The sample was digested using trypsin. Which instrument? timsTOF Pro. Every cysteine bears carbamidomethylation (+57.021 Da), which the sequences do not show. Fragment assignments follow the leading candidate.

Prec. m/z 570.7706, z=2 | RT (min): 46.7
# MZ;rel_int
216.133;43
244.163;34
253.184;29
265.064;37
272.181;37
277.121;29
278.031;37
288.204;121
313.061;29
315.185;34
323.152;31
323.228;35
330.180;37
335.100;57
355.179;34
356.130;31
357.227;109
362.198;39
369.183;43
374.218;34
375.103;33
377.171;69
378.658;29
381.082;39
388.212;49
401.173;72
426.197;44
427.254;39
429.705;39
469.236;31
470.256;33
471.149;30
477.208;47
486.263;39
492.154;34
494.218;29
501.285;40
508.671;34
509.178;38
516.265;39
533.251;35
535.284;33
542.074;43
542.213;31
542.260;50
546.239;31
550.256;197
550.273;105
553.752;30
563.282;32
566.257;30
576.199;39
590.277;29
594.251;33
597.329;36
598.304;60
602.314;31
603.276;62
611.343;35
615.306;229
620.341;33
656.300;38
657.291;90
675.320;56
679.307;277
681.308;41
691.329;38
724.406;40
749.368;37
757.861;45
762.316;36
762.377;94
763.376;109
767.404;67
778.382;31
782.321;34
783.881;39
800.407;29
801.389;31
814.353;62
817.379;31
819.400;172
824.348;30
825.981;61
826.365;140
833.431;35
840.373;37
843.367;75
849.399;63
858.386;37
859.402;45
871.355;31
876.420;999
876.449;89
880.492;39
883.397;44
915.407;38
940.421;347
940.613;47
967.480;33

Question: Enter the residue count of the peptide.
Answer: Residue count: 10.

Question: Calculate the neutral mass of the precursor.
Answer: Multiplying (m/z − 1.00728) by 2 gives a neutral mass of 1139.527 Da.

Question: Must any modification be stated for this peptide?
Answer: Yes, list oxidation on M7.

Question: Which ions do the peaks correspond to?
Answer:
288.20  y2
550.27  y4
679.31  y5
826.37  y6
883.40  y7
940.42  y8
615.31  y5-CH4SO
762.38  y6-CH4SO
819.40  y7-CH4SO
876.42  y8-CH4SO

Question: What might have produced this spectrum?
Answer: SLGGFEM(+15.99)DLR (almost certain, 99%)

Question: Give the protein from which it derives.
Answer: Hypoxia up-regulated protein 1 (GSONMT00077567001, A0A060VZD9, Oncorhynchus mykiss), residues 288 to 297; the same sequence is also encoded elsewhere (other genes: 10).

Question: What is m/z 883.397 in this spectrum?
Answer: m/z 883.397 is assigned as y7, that is, the last 7 residues (GFEMDLR), charge 1+.

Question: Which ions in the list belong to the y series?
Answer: y2, y4, y5, y6, y7 and y8.

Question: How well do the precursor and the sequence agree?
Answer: The expected m/z is 570.7713, making the error -1.3 ppm.